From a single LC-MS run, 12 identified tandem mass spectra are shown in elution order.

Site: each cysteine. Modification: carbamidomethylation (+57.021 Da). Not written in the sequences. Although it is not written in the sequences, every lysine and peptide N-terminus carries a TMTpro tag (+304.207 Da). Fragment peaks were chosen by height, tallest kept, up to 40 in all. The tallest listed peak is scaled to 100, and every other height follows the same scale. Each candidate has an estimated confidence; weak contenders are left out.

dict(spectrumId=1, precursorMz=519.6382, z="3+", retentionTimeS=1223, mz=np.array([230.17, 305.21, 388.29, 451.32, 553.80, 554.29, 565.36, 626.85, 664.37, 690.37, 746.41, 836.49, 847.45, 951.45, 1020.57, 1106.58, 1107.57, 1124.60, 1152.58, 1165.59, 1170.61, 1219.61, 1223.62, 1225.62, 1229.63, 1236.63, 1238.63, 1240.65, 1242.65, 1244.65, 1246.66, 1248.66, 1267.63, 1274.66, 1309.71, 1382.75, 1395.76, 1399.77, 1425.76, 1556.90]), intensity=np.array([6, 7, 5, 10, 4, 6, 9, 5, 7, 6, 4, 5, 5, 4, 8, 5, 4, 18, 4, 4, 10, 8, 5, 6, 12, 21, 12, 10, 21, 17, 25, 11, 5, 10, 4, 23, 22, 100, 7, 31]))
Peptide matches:
- RSSQTQNK - 0.90
Elemental formula: C52[13C]14H115N17[15N]4O21
Theoretical neutral mass: 1555.8927 Da
Error: +0.0 ppm
Organism: Mus musculus
Neutral mass: 1555.893 Da
Residues whose order the peaks leave open: R1-Q6
Annotation: 305.21 [whole tag]; 451.32 [y1]; 553.80 [b7 2+]; 565.36 [y2]; 746.41 [b4-NH3]; 847.45 [b5-NH3]; 1106.58 [b7]; 1556.90 [parent]

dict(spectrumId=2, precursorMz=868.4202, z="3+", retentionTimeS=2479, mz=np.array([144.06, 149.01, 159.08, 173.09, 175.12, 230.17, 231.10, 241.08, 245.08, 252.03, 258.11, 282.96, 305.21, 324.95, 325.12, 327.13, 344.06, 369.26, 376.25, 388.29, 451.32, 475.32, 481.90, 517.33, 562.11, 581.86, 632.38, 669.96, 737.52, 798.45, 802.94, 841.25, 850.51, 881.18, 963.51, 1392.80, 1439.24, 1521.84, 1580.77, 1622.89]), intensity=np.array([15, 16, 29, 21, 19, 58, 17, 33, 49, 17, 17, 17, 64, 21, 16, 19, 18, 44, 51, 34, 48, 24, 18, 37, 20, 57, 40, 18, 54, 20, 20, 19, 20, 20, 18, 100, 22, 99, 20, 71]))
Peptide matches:
- KPAQETEETSSQESAEED - 0.90
Elemental formula: C94[13C]14H173N23[15N]4O46
Theoretical neutral mass: 2602.2379 Da
Error: +0.3 ppm
Organism: Mus musculus
Neutral mass: 2602.239 Da
Residues whose order the peaks leave open: P2-Q4, S10-D18
Annotation: 159.08 [int SA]; 231.10 [int ET]; 245.08 [y2-H2O]; 258.11 [int QE]; 305.21 [whole tag]; 369.26 [b1 2+]; 517.33 [b4 2+]; 581.86 [b5 2+]; 632.38 [b6 2+]; 737.52 [b1]; 802.94 [b9-H2O 2+]; 1392.80 [b7]; 1521.84 [b8]; 1622.89 [b9]

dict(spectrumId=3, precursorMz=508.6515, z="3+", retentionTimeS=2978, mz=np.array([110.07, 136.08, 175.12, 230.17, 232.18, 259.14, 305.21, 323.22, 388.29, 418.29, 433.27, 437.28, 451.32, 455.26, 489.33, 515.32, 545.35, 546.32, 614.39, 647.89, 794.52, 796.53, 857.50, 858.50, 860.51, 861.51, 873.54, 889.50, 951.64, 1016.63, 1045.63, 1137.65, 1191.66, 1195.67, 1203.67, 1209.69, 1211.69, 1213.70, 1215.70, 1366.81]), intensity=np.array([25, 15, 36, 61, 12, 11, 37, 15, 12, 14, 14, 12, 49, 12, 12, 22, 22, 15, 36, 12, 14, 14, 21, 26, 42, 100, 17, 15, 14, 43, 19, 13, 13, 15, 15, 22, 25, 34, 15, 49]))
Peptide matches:
- RAVIEAEK - 0.90
Elemental formula: C55[13C]14H120N14[15N]4O19
Theoretical neutral mass: 1522.9328 Da
Error: -0.1 ppm
Organism: Mus musculus
Neutral mass: 1522.933 Da
Residues whose order the peaks leave open: R1-E5, A6-E7
Annotation: 305.21 [whole tag]; 437.28 [b5 2+]; 451.32 [y1]; 515.32 [b2-NH3]; 614.39 [b3-NH3]; 873.54 [b5]; 1045.63 [y7-H2O]

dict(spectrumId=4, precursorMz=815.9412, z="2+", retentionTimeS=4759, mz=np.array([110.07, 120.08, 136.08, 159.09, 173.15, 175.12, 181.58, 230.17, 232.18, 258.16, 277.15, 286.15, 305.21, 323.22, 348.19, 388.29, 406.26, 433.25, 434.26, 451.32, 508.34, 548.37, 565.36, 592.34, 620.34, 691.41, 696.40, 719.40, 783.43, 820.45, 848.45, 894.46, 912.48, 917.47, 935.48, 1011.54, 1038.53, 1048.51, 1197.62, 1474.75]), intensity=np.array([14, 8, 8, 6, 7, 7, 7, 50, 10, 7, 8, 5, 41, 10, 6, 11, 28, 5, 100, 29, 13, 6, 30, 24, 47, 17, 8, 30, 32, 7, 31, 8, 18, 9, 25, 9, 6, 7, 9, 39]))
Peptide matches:
- EWVESMGGK - 0.99
Elemental formula: C60[13C]14H117N13[15N]4O21S
Theoretical neutral mass: 1629.8682 Da
Error: -0.2 ppm
Organism: Mus musculus
Neutral mass: 1629.868 Da
Residues whose order the peaks leave open: none
Annotation: 159.09 [W immonium]; 258.16 [int WV-CO]; 286.15 [int WV]; 305.21 [whole tag]; 406.26 [a1]; 434.26 [b1]; 451.32 [y1]; 508.34 [y2]; 565.36 [y3]; 592.34 [a2]; 620.34 [b2]; 691.41 [a3]; 696.40 [y4]; 719.40 [b3]; 783.43 [y5]; 820.45 [a4]; 848.45 [b4]; 894.46 [y6-H2O]; 912.48 [y6]; 917.47 [b5-H2O]; 935.48 [b5]; 1011.54 [y7]; 1048.51 [b6-H2O]; 1197.62 [y8]

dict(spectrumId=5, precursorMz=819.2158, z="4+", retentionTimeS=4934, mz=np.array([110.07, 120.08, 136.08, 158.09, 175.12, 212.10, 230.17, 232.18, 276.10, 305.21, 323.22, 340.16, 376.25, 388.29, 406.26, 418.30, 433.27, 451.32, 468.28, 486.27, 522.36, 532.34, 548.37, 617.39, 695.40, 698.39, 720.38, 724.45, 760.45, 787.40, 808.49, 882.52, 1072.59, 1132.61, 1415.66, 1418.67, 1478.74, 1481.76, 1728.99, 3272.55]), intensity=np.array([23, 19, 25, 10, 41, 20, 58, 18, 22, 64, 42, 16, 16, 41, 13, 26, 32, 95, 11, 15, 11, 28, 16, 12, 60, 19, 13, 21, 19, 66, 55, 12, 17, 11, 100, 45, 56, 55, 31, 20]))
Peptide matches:
- QVYIPNYNKPNPNQISASSVK - 0.90
Elemental formula: C129[13C]21H240N32[15N]6O42
Theoretical neutral mass: 3272.8339 Da
Error: +0.1 ppm
Organism: Mus musculus
Neutral mass: 3272.834 Da
Residues whose order the peaks leave open: P5-K9, P10-I15, S16-A17, S18-V20
Annotation: 136.08 [Y immonium]; 305.21 [whole tag]; 340.16 [int PNQ]; 433.27 [b1]; 451.32 [y1]; 532.34 [b2]; 695.40 [b3]; 724.45 [y4]; 808.49 [b4]; 882.52 [y6]; 1728.99 [b9]

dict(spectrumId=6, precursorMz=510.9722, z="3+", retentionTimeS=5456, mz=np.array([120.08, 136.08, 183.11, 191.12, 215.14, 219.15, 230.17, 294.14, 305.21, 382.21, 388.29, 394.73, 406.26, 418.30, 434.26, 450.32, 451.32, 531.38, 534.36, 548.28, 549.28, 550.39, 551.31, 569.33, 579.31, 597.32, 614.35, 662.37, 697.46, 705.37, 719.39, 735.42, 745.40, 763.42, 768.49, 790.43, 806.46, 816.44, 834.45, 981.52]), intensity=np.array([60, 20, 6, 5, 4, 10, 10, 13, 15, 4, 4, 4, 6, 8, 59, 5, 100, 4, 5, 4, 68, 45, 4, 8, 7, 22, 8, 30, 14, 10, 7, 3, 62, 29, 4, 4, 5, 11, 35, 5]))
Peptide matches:
- EDLTAFVK - 0.99
Elemental formula: C58[13C]14H117N11[15N]4O20
Theoretical neutral mass: 1529.8950 Da
Error: -0.2 ppm
Organism: Mus musculus
Neutral mass: 1529.895 Da
Residues whose order the peaks leave open: none
Annotation: 120.08 [F immonium]; 215.14 [int LT]; 305.21 [whole tag]; 406.26 [a1]; 434.26 [b1]; 451.32 [y1]; 549.28 [b2]; 550.39 [y2]; 662.37 [b3]; 697.46 [y3]; 735.42 [a4]; 745.40 [b4-H2O]; 763.42 [b4]; 768.49 [y4]; 806.46 [a5]; 816.44 [b5-H2O]; 834.45 [b5]; 981.52 [b6]

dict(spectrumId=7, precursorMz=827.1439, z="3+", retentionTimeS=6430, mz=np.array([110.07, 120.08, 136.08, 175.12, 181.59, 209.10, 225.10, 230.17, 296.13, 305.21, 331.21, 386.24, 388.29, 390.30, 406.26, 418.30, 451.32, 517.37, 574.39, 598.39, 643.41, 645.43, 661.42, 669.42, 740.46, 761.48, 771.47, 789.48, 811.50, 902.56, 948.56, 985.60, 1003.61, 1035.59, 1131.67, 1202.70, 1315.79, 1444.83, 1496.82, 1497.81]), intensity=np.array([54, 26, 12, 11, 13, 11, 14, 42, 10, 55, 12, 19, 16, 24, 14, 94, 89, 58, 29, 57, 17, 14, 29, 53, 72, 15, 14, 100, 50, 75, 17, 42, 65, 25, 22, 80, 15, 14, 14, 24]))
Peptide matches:
- LVGSQLTQALESHAAAFK - 0.99
Elemental formula: C99[13C]14H185N25[15N]4O32
Theoretical neutral mass: 2478.4092 Da
Error: +0.3 ppm
Organism: Mus musculus
Neutral mass: 2478.410 Da
Residues whose order the peaks leave open: none
Annotation: 110.07 [H immonium]; 120.08 [F immonium]; 209.10 [int HA]; 225.10 [int SH]; 296.13 [int SHA]; 305.21 [whole tag]; 390.30 [a1]; 418.30 [b1]; 451.32 [y1]; 517.37 [b2]; 574.39 [b3]; 598.39 [y2]; 643.41 [b4-H2O]; 661.42 [b4]; 669.42 [y3]; 740.46 [y4]; 761.48 [a5]; 771.47 [b5-H2O]; 789.48 [b5]; 811.50 [y5]; 902.56 [b6]; 948.56 [y6]; 985.60 [b7-H2O]; 1003.61 [b7]; 1035.59 [y7]; 1131.67 [b8]; 1202.70 [b9]; 1315.79 [b10]; 1444.83 [b11]

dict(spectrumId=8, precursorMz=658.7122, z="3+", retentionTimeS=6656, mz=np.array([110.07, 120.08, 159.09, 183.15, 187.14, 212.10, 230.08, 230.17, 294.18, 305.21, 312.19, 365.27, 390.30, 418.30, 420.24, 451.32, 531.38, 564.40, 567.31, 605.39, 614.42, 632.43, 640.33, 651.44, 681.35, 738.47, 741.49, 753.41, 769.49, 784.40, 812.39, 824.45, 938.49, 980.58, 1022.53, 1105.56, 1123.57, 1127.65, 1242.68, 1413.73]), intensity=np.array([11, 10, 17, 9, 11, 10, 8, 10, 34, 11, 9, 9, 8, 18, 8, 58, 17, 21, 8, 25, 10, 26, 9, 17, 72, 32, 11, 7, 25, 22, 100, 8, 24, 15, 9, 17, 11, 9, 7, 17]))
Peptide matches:
- DFNMPLTISSLK - 0.99
Elemental formula: C77[13C]14H150N16[15N]4O25S
Theoretical neutral mass: 1973.1153 Da
Error: -0.3 ppm
Organism: Mus musculus
Neutral mass: 1973.115 Da
Residues whose order the peaks leave open: P5-L6
Annotation: 120.08 [F immonium]; 294.18 [int PLT-H2O]; 305.21 [whole tag]; 312.19 [int PLT]; 420.24 [b1]; 451.32 [y1]; 564.40 [y2]; 567.31 [b2]; 651.44 [y3]; 681.35 [b3]; 738.47 [y4]; 784.40 [a4]; 812.39 [b4]; 1022.53 [b6]; 1105.56 [b7-H2O]; 1123.57 [b7]

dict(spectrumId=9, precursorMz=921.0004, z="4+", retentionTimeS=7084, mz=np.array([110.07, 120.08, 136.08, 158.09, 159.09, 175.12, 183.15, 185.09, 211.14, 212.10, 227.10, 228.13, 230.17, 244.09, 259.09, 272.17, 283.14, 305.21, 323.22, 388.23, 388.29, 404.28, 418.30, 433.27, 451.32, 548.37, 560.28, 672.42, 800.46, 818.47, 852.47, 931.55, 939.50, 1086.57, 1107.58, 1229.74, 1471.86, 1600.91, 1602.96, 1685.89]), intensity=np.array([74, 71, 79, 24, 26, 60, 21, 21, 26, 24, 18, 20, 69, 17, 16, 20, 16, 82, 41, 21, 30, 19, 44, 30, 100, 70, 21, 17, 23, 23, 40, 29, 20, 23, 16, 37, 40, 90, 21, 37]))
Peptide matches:
- QANISLLQSPLVGATTPVPGQSMFSPANIGQPR - 0.90
Elemental formula: C156[13C]7H267N43[15N]2O49S
Theoretical neutral mass: 3679.9681 Da
Error: +1.2 ppm
Organism: Mus musculus
Neutral mass: 3679.972 Da
Residues whose order the peaks leave open: A2-S5, L7-M23, P26-Q31
Annotation: 120.08 [F immonium]; 158.09 [y1-NH3]; 175.12 [y1]; 228.13 [int VGA]; 272.17 [y2]; 283.14 [int PGQ]; 305.21 [whole tag]; 433.27 [b1]; 800.46 [b5-H2O]; 818.47 [b5]; 852.47 [y8]; 931.55 [b6]; 939.50 [y9]; 1086.57 [y10]

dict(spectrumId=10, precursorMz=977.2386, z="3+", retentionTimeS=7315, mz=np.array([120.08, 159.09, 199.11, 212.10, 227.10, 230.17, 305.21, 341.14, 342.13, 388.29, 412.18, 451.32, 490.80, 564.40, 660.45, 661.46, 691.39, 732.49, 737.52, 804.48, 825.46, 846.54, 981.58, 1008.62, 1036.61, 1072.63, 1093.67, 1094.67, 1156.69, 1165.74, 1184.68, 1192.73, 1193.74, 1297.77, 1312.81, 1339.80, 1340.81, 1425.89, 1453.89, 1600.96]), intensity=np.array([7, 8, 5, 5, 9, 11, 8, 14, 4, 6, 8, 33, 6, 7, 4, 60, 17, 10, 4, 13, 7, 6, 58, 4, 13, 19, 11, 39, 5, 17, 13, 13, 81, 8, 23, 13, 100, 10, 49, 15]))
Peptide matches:
- KEDLVFIFWAPENAPLK - 0.99
Elemental formula: C122[13C]21H220N24[15N]6O34
Theoretical neutral mass: 2928.6935 Da
Error: +0.2 ppm
Organism: Mus musculus
Neutral mass: 2928.694 Da
Residues whose order the peaks leave open: E2-D3, W9-A10, P11-E12
Annotation: 120.08 [F immonium]; 159.09 [W immonium]; 199.11 [int PE-CO]; 227.10 [int PE]; 305.21 [whole tag]; 341.14 [int PEN]; 412.18 [int APEN]; 451.32 [y1]; 564.40 [y2]; 661.46 [y3]; 732.49 [y4]; 737.52 [b1]; 846.54 [y5]; 981.58 [b3]; 1072.63 [y7]; 1094.67 [b4]; 1165.74 [a5]; 1193.74 [b5]; 1312.81 [a6]; 1340.81 [b6]; 1425.89 [a7]; 1453.89 [b7]; 1600.96 [b8]

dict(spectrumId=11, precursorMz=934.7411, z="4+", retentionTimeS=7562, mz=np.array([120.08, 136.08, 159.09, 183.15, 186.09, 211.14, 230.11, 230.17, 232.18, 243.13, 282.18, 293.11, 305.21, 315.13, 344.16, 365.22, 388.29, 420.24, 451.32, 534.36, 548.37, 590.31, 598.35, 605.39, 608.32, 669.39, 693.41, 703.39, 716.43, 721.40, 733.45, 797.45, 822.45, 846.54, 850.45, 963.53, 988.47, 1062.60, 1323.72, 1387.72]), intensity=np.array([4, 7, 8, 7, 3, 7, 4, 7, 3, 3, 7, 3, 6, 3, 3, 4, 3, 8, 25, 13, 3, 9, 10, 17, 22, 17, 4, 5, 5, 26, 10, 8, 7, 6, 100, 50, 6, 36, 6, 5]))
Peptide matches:
- DSTLELVPIATQNYEAWLGQEYLQAM(ox)K - 0.90
Elemental formula: C156[13C]14H265N35[15N]4O52S
Theoretical neutral mass: 3734.9363 Da
Error: -0.3 ppm
Organism: Mus musculus
Neutral mass: 3734.935 Da
Residues whose order the peaks leave open: S2-T3, P8-L18, G19-L23
Annotation: 136.08 [Y immonium]; 159.09 [W immonium]; 183.15 [int PI-CO]; 186.09 [int GQ]; 211.14 [int PI]; 230.11 [int TQ]; 243.13 [int LE]; 282.18 [int PIA]; 293.11 [int YE]; 305.21 [whole tag]; 315.13 [int GQE]; 344.16 [int TQN]; 420.24 [b1]; 451.32 [y1]; 534.36 [y2-CH4SO]; 590.31 [b3-H2O]; 598.35 [y2]; 605.39 [y3-CH4SO]; 608.32 [b3]; 669.39 [y3]; 693.41 [a4]; 703.39 [b4-H2O]; 721.40 [b4]; 733.45 [y4-CH4SO]; 797.45 [y4]; 822.45 [a5]; 846.54 [y5-CH4SO]; 850.45 [b5]; 963.53 [b6]; 1062.60 [b7]; 1323.72 [y9-CH4SO]; 1387.72 [y9]

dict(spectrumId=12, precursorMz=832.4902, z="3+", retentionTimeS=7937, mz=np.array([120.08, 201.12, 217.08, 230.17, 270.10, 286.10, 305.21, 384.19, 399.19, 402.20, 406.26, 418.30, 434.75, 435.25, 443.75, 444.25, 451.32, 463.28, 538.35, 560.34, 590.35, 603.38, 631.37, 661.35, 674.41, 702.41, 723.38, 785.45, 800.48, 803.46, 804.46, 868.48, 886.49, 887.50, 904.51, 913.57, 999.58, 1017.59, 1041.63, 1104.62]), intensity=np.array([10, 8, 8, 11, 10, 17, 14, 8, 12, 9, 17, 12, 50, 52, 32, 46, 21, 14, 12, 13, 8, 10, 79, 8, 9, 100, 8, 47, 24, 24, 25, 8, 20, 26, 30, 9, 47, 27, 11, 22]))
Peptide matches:
- IDGPLLQILFMNNAISK - 0.90
Elemental formula: C102[13C]14H193N23[15N]4O30S
Theoretical neutral mass: 2494.4478 Da
Error: +0.4 ppm
Organism: Mus musculus
Neutral mass: 2494.449 Da
Residues whose order the peaks leave open: D2-G3, P4-L5, I8-I15
Annotation: 120.08 [F immonium]; 305.21 [whole tag]; 418.30 [b1]; 451.32 [y1]; 538.35 [y2]; 590.35 [b3]; 800.48 [b5]; 913.57 [b6]; 1041.63 [b7]

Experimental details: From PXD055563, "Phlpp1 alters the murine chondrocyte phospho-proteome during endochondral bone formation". Source species: Mus musculus. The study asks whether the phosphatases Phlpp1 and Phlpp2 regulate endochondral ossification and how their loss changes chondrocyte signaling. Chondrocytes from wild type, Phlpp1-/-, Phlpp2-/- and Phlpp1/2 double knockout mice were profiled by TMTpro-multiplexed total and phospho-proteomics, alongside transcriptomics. The digestion used trypsin. Spectra from Orbitrap Fusion Lumos.